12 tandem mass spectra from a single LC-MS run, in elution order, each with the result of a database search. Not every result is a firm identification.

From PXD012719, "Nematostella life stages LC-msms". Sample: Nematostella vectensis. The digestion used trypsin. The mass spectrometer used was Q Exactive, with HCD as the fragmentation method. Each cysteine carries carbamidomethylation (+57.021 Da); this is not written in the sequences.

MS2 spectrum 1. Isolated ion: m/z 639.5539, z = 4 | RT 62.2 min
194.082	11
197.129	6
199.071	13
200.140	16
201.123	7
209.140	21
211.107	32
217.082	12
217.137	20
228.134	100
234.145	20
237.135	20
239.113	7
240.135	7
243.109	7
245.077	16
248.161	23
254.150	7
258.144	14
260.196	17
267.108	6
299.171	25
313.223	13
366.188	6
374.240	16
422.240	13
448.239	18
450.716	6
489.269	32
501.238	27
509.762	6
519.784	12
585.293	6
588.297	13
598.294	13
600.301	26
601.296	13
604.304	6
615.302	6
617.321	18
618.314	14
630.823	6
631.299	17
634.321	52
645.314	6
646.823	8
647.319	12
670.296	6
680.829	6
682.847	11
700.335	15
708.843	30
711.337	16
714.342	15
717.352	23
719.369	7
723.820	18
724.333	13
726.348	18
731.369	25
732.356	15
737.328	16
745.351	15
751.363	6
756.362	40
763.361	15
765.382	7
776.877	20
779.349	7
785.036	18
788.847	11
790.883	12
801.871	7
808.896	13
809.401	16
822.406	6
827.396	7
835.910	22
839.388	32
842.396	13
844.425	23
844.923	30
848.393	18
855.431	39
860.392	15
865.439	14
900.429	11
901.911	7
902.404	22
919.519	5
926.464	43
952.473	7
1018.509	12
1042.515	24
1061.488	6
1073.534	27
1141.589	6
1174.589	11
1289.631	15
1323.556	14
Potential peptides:
1. SLKEHEDIKDEIDTHEPDFQK picked at isotope +2 | 90%
Calculated mass: 2552.2031 Da | Backbone bonds with an ion: 12 of 20 | Protein: Spectrin beta chain (NEMVEDRAFT_v1g165235, A7S1C0) | Position in protein: 1080-1100 | Order not shown by the fragments: S1-L2, K3-D7, P17-D18, F19-K21
Matched peaks:
| m/z | ion |
|---|---|
| 634.321 | y5 |
| 839.388 | b7 |
| 501.238 | y8(2+) |
| 776.877 | b13(2+) |
| 785.036 | y19(3+) |
| 737.328 | y12(2+) |
| 711.337 | b18(3+) |
| 763.361 | y6 |
| 745.351 | y6-18 |
| 258.144 | y2-17 |
| 422.240 | y3 |
| 598.294 | b10(2+) |
| 900.429 | y7 |
| 201.123 | b2 |
| 827.396 | b14(2+) |
| 952.473 | b8 |
| 719.369 | b12(2+) |
| 450.716 | y7(2+) |
| 615.302 | y10(2+) |

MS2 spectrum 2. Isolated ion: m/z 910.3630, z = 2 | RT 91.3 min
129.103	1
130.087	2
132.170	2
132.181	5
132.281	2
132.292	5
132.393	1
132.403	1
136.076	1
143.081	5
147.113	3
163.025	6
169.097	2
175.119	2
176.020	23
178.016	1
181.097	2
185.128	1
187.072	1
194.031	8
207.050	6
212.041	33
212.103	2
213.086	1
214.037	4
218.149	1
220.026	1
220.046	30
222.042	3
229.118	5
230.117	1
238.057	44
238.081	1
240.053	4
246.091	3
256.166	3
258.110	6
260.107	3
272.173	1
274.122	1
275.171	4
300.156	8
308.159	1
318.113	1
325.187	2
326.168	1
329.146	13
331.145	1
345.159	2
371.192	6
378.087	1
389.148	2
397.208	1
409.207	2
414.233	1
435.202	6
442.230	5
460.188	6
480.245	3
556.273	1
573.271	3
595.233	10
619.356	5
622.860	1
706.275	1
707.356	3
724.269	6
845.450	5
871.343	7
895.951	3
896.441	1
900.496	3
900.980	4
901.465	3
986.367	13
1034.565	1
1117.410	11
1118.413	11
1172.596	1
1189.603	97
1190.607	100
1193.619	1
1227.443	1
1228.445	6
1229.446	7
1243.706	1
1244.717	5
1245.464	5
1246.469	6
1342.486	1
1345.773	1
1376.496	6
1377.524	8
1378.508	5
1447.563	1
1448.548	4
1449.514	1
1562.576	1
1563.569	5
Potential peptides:
1. AAIDAMQMDFECCGAK picked at isotope +2 | 75%
2. AAIDAMQ[Deamidated]MDFECCGAK picked at isotope +1 | 15%
Deamidation and a 13C precursor both add about 1 Da.
Protein: Tetraspanin (NEMVEDRAFT_v1g233752, A7SZI2) | Position in protein: 131-146
Matched peaks, taking the likeliest candidate:
| m/z | ion |
|---|---|
| 986.367 | y8 |
| 1118.413 | y9 iso1 |
| 1117.410 | y9 |
| 595.233 | y5 |
| 871.343 | y7 |
| 1229.446 | y10-17 iso1 |
| 1246.469 | y10 iso1 |
| 724.269 | y6 |
| 371.192 | b4 |
| 1376.496 | y11 |
| 1228.445 | y10-17 |
| 435.202 | y4 |
| 1245.464 | y10 |
| 442.230 | b5 |
| 1563.569 | y13 iso1 |
| 143.081 | b2 |
| 275.171 | y3 |
| 147.113 | y1 |
| 256.166 | b3 |
| 573.271 | b6 |
| 130.087 | y1-17 |
| 414.233 | a5 |
| 218.149 | y2 |
| 1562.576 | y13 |
| 129.103 | y1-18 |

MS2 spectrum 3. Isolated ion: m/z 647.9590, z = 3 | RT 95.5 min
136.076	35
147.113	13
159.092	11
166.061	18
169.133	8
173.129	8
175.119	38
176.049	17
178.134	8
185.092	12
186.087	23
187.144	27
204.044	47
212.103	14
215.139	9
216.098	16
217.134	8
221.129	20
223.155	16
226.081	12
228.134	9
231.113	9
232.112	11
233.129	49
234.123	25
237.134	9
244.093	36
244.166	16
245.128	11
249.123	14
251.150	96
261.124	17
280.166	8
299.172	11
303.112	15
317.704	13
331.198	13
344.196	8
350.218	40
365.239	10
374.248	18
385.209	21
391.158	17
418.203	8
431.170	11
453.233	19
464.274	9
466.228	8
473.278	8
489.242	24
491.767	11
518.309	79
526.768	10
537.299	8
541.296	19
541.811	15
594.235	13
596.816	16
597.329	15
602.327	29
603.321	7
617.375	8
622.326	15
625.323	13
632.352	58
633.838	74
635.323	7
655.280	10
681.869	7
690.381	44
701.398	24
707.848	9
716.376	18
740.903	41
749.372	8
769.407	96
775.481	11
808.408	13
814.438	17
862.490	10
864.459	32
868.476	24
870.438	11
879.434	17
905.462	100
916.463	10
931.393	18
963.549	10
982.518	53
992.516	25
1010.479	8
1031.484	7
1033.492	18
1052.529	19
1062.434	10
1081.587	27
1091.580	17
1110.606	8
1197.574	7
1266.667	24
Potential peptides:
1. ERDNWTEMYAQWSPK picked at isotope +1 | 35%
Matched peaks:
| m/z | ion |
|---|---|
| 136.076 | immonium Y |
| 716.376 | y6 |
| 931.393 | b7 |
| 879.434 | y7 |
| 244.166 | y2 |
| 331.198 | y3 |
| 147.113 | y1 |
| 159.092 | immonium W |
| 1062.434 | b8 |
| 1010.479 | y8 |

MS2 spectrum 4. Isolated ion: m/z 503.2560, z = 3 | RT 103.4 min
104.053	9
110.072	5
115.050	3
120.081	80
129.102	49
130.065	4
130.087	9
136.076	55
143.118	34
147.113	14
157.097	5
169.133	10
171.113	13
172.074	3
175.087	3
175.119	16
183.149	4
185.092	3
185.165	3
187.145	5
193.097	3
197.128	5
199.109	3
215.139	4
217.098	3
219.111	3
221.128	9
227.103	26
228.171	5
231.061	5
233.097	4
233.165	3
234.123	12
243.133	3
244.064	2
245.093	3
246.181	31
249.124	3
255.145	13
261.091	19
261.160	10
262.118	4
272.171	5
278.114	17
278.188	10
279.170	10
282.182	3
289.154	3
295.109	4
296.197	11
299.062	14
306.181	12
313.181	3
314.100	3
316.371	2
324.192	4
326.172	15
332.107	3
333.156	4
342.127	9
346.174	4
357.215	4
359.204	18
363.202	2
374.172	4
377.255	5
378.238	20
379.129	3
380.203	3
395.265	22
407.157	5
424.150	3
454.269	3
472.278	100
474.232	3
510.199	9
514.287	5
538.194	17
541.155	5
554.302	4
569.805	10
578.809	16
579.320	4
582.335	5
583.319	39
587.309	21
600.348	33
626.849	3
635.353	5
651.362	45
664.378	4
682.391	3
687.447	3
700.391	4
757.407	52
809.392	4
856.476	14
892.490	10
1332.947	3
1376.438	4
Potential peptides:
1. GGYMEIVGLDPEVK picked at isotope +1 | 99%
Calculated mass: 1505.7436 Da | Backbone bonds with an ion: 10 of 13 | Protein: alanine transaminase (NEMVEDRAFT_v1g236165, A7T0S1) | Position in protein: 323-336 | Order not shown by the fragments: M4-E5, P11-E12
Matched peaks:
| m/z | ion |
|---|---|
| 472.278 | y4 |
| 136.076 | immonium Y |
| 757.407 | y7 |
| 129.102 | y1-18 |
| 246.181 | y2 |
| 587.309 | y5 |
| 278.114 | b3 |
| 538.194 | b5 |
| 326.172 | int LDP |
| 147.113 | y1 |
| 856.476 | y8 |
| 104.053 | immonium M |
| 342.127 | int DPE |
| 130.087 | y1-17 |
| 510.199 | a5 |
| 228.171 | y2-18 |
| 357.215 | y3-18 |
| 700.391 | y6 |
| 374.172 | int MEI |
| 424.150 | int YME |
| 454.269 | y4-18 |
| 115.050 | b2 |

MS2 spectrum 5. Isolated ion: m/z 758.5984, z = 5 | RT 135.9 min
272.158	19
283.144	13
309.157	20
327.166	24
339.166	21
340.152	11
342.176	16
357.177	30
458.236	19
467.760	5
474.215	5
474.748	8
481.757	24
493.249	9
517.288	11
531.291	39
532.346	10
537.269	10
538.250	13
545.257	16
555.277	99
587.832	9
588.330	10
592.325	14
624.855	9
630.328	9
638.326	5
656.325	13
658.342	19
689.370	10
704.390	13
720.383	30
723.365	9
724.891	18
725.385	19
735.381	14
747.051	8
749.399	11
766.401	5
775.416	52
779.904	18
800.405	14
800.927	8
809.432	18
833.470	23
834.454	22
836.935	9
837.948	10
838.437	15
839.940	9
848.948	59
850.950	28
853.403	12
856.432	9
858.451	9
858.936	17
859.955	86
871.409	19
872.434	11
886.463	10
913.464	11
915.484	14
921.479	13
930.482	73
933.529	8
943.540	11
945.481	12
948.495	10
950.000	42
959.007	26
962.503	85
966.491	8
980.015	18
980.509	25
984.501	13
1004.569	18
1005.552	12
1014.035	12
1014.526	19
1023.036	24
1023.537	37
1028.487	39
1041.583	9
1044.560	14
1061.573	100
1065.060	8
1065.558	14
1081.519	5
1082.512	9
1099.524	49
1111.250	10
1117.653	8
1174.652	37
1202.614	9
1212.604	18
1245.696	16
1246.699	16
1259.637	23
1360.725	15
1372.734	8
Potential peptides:
1. SALWGGSLLRPEATGYGLVYFTAEMLATKGDSLKGK picked at isotope +1 | 99%
Calculated mass: 3786.9655 Da | Backbone bonds with an ion: 18 of 35 | Protein: Glutamate dehydrogenase (NEMVEDRAFT_v1g227888, A7RFX2) | Position in protein: 204-239 | Order not shown by the fragments: S1-L3, G5-R10, P11-T14, G15-Y16, T28-K29, G30-D31, S32-K36
Matched peaks:
| m/z | ion |
|---|---|
| 930.482 | y17(2+) |
| 848.948 | y16(2+) |
| 775.416 | y15(2+) |
| 720.383 | b14(2+) |
| 980.509 | y18(2+) iso1 |
| 458.236 | b4 |
| 272.158 | b3 |
| 980.015 | y18(2+) |
| 724.891 | y14(2+) |
| 1004.569 | y10 |
| 858.936 | b17(2+) |
| 1360.725 | y13-17 |
| 915.484 | b18(2+) |
| 1065.558 | y20(2+) iso1 |
| 921.479 | y17-18(2+) |
| 704.390 | y7 |
| 517.288 | y15(3+) |
| 689.370 | y13(2+) |
| 532.346 | y5 |
| 839.940 | y16-18(2+) |
| 1041.583 | b10 |
| 624.855 | y12(2+) |
| 933.529 | y9 |
| 1117.653 | y11 |
| 1065.060 | y20(2+) |
| 766.401 | y15-18(2+) |

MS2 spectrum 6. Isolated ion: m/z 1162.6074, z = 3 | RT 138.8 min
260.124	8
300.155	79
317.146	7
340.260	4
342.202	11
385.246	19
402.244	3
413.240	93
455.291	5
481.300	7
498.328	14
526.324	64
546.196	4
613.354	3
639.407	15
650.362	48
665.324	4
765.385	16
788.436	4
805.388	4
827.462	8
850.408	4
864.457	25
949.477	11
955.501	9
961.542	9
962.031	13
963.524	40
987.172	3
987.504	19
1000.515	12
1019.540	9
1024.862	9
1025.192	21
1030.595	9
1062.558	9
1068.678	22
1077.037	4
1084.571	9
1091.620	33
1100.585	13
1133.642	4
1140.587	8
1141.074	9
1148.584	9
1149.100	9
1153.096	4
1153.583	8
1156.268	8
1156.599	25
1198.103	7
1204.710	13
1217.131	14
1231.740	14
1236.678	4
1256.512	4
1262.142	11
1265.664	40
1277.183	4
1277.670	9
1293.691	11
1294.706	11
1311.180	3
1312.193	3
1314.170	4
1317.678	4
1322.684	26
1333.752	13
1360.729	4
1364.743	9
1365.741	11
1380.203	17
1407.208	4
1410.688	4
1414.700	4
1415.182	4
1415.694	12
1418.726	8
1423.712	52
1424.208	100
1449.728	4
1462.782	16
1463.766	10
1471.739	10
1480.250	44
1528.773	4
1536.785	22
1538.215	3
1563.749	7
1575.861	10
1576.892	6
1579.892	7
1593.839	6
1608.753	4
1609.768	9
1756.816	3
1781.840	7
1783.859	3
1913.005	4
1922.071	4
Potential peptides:
1. ADLLIISDNPHQMDAFKLEEIKVVDTFLGGR picked at isotope +1 | 99%
Calculated mass: 3483.8072 Da | Backbone bonds with an ion: 22 of 30 | Order not shown by the fragments: A1-L3, M13-D14, A15-F16, T26-F27, L28-R31
Matched peaks:
| m/z | ion |
|---|---|
| 1424.208 | y25(2+) iso1 |
| 413.240 | b4 |
| 300.155 | b3 |
| 526.324 | b5 |
| 1423.712 | y25(2+) |
| 650.362 | y6 |
| 1480.250 | y26(2+) |
| 1265.664 | y22(2+) |
| 963.524 | y9 |
| 1091.620 | y10 |
| 1322.684 | y23(2+) |
| 864.457 | y8 |
| 1156.599 | precursor-17(3+) |
| 1536.785 | y27(2+) |
| 385.246 | a4 |
| 1380.203 | y24(2+) |
| 765.385 | y7 |
| 1462.782 | y13 |
| 639.407 | b6 |
| 1217.131 | y21(2+) |
| 498.328 | a5 |
| 1333.752 | y12 |
| 1204.710 | y11 |
| 1415.694 | y25-17(2+) iso1 |
| 342.202 | int DLL |
| 1575.861 | y14 |
| 1471.739 | y26-17(2+) |
| 955.501 | b9 |
| 1062.558 | y28(3+) |
| 1148.584 | y20(2+) |
| 1084.571 | y19(2+) |
| 1141.074 | b20(2+) |
| 961.542 | y17(2+) |
| 1156.268 | precursor-18(3+) |
| 1563.749 | b14 |
| 1781.840 | b16 |
| 1415.182 | y25-17(2+) |
| 1314.170 | y23-17(2+) |
| 340.260 | int LLI |
| 788.436 | y14(2+) |
| 1317.678 | b12 |
| 1360.729 | b24(2+) |
| 1922.071 | y17 |
| 1414.700 | y25-18(2+) |
| 1311.180 | b23(2+) |
| 402.244 | y4 |

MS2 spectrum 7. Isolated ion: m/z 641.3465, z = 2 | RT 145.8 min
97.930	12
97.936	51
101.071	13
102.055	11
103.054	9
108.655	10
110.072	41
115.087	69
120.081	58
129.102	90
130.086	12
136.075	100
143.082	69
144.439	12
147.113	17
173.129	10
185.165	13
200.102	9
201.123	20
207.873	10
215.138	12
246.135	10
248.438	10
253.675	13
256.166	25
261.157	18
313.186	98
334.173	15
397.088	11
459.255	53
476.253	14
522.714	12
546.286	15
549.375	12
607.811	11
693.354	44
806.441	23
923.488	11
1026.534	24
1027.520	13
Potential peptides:
1. [Carbamyl]-VLGYIFSPTNK | 90%
Calculated mass: 1280.6765 Da | Backbone bonds with an ion: 9 of 10 | Protein: CUB domain-containing protein (NEMVEDRAFT_v1g232647, A7S3L6) | Position in protein: 33-43 | Order not shown by the fragments: P8-T9
Matched peaks:
| m/z | ion |
|---|---|
| 136.075 | immonium Y |
| 313.186 | b3 |
| 129.102 | y1-18 |
| 143.082 | b1 |
| 115.087 | a1 |
| 120.081 | immonium F |
| 459.255 | y4 |
| 693.354 | y6 |
| 256.166 | b2 |
| 1026.534 | y9 |
| 806.441 | y7 |
| 261.157 | y2 |
| 147.113 | y1 |
| 546.286 | y5 |
| 476.253 | b4 |
| 130.086 | y1-17 |

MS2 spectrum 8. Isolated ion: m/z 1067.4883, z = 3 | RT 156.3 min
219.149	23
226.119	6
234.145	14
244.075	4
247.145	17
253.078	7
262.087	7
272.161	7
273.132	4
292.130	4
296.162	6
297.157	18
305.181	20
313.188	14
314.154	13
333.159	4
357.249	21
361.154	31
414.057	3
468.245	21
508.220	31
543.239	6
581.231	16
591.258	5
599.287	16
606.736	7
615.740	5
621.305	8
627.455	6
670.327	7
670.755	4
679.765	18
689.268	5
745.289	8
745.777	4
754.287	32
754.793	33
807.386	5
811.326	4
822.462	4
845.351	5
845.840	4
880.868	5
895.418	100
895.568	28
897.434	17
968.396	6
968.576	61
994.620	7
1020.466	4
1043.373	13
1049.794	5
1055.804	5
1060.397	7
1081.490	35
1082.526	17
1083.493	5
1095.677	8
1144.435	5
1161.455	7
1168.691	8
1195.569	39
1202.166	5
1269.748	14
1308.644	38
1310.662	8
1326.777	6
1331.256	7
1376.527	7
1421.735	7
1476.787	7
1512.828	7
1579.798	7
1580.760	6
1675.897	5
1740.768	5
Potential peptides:
1. QAIDDDCNQTSQMLSAILNWPQAMYASK picked at isotope +1 | 98%
Calculated mass: 3198.4420 Da | Backbone bonds with an ion: 15 of 27 | Protein: Electron transfer flavoprotein subunit beta (NEMVEDRAFT_v1g192806, A7SRQ1) | Position in protein: 125-152 | Order not shown by the fragments: Q1-I3, D6-Q9, S11-Q12, M13-L14, S15-A16, N19-W20, P21-Q22, S27-K28
Matched peaks:
| m/z | ion |
|---|---|
| 895.418 | y8 |
| 1195.569 | y10 |
| 1308.644 | y11 |
| 468.245 | y4 |
| 305.181 | y3 |
| 297.157 | int PQA |
| 599.287 | y5 |
| 234.145 | y2 |
| 313.188 | b3 |
| 1043.373 | b9-17 |
| 1376.527 | b12 |
| 1421.735 | y12 |
| 1060.397 | b9 |
| 670.327 | y6 |
| 1161.455 | b10 |
| 1579.798 | y14 |
| 272.161 | int LSA |
| 296.162 | b3-17 |
| 543.239 | b5 |
| 1144.435 | b10-17 |
| 591.258 | int PQAMY |

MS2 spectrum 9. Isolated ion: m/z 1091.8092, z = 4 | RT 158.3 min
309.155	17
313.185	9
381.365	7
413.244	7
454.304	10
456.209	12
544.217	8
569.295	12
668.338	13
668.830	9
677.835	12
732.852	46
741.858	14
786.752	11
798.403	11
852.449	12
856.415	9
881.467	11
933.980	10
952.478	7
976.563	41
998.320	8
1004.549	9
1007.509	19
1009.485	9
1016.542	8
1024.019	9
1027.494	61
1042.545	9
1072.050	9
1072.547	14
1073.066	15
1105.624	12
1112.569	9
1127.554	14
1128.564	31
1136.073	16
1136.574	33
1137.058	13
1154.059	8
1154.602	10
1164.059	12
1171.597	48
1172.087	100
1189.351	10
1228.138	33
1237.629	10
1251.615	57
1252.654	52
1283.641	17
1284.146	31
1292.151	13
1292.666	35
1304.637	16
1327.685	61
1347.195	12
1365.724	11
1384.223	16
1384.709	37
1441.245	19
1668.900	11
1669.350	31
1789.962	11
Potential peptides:
1. VILQGSGDQEPQTELIAQLAQEFYNSHLFEPLLNNLHR picked at isotope +2 | 90%
Calculated mass: 4361.2080 Da | Backbone bonds with an ion: 14 of 37 | Protein: Mo25-like protein (NEMVEDRAFT_v1g185991, A7S5R7) | Position in protein: 51-88 | Order not shown by the fragments: V1-Q4, G5-E10, P11-L15, N25-F29, P31-R38
Matched peaks:
| m/z | ion |
|---|---|
| 1027.494 | b10 |
| 1327.685 | y22(2+) |
| 1171.597 | y19(2+) |
| 976.563 | y8 |
| 1228.138 | y20(2+) |
| 1136.574 | y18(2+) iso1 |
| 1284.146 | y21-17(2+) iso1 |
| 1007.509 | y16(2+) |
| 1283.641 | y21-17(2+) |
| 1384.223 | y23(2+) |
| 1136.073 | y18(2+) |
| 1127.554 | y18-17(2+) |
| 1072.547 | y17(2+) iso1 |
| 1292.151 | y21(2+) |
| 456.209 | int EPQT |
| 569.295 | int PQTEL |
| 852.449 | y14(2+) |
| 1105.624 | y9 |
| 454.304 | b4 |
| 933.980 | y15(2+) |
| 1112.569 | y28(3+) |
| 1072.050 | y17(2+) |
| 1009.485 | b10-18 |

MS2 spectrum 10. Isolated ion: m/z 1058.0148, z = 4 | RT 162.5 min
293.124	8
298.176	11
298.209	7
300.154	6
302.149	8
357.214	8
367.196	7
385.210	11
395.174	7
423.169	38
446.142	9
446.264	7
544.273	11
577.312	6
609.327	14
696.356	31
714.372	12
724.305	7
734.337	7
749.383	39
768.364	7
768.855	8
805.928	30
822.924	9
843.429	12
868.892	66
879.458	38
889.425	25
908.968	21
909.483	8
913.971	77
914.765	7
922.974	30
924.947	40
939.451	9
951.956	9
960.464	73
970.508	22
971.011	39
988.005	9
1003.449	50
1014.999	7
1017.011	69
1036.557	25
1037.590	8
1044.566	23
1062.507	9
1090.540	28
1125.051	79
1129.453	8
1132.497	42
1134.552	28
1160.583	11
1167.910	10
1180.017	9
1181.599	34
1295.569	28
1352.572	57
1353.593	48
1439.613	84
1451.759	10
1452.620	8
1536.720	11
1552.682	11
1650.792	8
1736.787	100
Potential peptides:
1. [Carbamyl]-TMFPGFIEPHQHAIQAAIFSILPSISGYECFSYAEVK | 75%
Matched peaks:
| m/z | ion |
|---|---|
| 1736.787 | y15 |
| 1439.613 | y12 |
| 1125.051 | b20-18(2+) |
| 960.464 | b17(2+) |
| 1017.011 | b18(2+) |
| 868.892 | y15(2+) |
| 1352.572 | y11 |
| 1003.449 | y8 |
| 1132.497 | y9 |
| 924.947 | b16(2+) |
| 423.169 | b3 |
| 1181.599 | b21-18(2+) |
| 696.356 | y6 |
| 1295.569 | y10 |
| 1090.540 | b19(2+) |
| 889.425 | b15(2+) |
| 609.327 | y5 |
| 843.429 | y7 |
| 298.176 | int LPS |
| 544.273 | int PGFIE |
| 1552.682 | y13 |
| 1536.720 | b13 |
| 385.210 | int PSIS |
| 951.956 | b17-17(2+) |
| 357.214 | y3-18 |
| 302.149 | int FPG |
| 768.855 | b13(2+) |
| 724.305 | b6 |
| 446.264 | y4 |
| 395.174 | a3 |
| 300.154 | int AEV |

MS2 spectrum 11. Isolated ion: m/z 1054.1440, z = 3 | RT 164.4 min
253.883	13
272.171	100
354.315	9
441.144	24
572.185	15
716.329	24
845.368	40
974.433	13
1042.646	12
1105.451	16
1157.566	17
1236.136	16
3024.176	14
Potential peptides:
1. GIDSPYLMATLIDIYEEEMEENNSEPR picked at isotope +2 | 60%
Matched peaks:
| m/z | ion |
|---|---|
| 272.171 | y2 |
| 845.368 | y7 |
| 716.329 | y6 |
| 1105.451 | y9 |

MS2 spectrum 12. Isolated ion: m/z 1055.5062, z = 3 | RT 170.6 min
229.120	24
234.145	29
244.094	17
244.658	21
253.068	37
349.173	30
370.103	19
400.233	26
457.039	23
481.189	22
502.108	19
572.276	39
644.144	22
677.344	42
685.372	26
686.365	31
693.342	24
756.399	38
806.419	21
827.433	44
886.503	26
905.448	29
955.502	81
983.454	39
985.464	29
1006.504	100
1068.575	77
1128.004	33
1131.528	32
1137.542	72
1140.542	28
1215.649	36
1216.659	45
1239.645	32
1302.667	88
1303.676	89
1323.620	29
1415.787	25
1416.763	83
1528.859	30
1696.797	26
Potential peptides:
1. DLGKPEQEELVNDIEEWMTDISQLDSK picked at isotope +3 | 65%
2. DLGKPEQ[Deamidated]EELVNDIEEWMTDISQLDSK picked at isotope +2 | 20%
Deamidation and a 13C precursor both add about 1 Da.
Protein: RNA-polymerase II-associated protein 3-like C-terminal domain-containing protein (NEMVEDRAFT_v1g248100, A7SYL2) | Position in protein: 80-106
Matched peaks, taking the likeliest candidate:
| m/z | ion |
|---|---|
| 1006.504 | y9 |
| 1137.542 | y10 |
| 677.344 | y6 |
| 349.173 | y3 |
| 905.448 | y8 |
| 234.145 | y2 |
| 1323.620 | y11 |
| 229.120 | b2 |